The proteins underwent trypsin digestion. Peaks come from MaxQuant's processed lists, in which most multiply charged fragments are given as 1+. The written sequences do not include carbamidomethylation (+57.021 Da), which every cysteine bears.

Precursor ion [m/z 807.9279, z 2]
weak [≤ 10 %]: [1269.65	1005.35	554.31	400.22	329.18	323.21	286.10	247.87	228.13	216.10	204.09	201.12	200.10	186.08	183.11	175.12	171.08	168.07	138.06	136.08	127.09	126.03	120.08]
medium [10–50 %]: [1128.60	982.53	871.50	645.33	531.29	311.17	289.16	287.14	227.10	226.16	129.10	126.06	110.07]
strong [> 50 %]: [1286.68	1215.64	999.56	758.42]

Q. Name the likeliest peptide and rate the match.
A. LSQASEQIINLENR
Reliability: almost certain, 99%

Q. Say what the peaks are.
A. 175.12 (y(1)), 183.11 (b(2)-H2O), 200.10 (internal-QA), 201.12 (b(2)), 216.10 (internal-SQ), 228.13 (internal-IN), 287.14 (internal-SQA), 289.16 (y(2)), 311.17 (b(3)-H2O), 329.18 (b(3)), 400.22 (b(4)), 531.29 (y(4)), 645.33 (y(5)), 758.42 (y(6)), 871.50 (y(7)), 982.53 (y(8)-NH3), 999.56 (y(8)), 1128.60 (y(9)), 1215.64 (y(10)), 1269.65 (y(11)-NH3), 1286.68 (y(11))